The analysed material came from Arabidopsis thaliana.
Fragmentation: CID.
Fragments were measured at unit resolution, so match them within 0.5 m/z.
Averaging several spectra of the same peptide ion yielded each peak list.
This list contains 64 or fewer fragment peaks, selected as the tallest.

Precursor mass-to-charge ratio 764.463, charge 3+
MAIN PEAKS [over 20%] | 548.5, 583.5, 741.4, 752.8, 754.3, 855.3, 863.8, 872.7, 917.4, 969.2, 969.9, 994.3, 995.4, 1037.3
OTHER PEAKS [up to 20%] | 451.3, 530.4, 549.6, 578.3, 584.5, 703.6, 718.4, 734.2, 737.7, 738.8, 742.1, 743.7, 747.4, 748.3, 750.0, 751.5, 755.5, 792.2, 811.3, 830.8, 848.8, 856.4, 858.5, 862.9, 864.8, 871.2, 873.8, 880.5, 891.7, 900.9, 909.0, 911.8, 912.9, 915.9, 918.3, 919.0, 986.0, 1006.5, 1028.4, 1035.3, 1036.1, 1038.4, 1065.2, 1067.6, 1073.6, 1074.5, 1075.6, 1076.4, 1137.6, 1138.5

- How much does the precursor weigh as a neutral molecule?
  In daltons, 2290.367, from (m/z − 1.00728) × 3.

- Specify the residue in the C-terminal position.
  Lysine, i.e. K.

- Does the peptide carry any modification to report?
  Yes. To report: an iTRAQ 8-plex tag on the N-terminus, an iTRAQ 8-plex tag on K10 and an iTRAQ 8-plex tag on K12.

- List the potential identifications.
  [iTRAQ8plex]-YDLNTIISSK[iTRAQ8plex]PK[iTRAQ8plex]
Posterior probability: 99%

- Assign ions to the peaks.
  y1+ at 451.3, y2+ at 548.5, y2+ iso1 at 549.6, b2+ at 583.5, b2+ iso1 at 584.5, y10++ at 855.3, b10-H2O++ at 863.8, b10++ at 872.7

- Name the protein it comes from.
  Oxygen-evolving enhancer protein 3-1, chloroplastic (PSBQ1, Q9XFT3), residues 162 to 173.

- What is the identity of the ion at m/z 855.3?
  Ion y10++ is the peak at m/z 855.3: the last 10 residues (LNTIISSKPK), charge 2+.

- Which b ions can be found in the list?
  b2 and b10.

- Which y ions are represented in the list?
  y1, y2 and y10.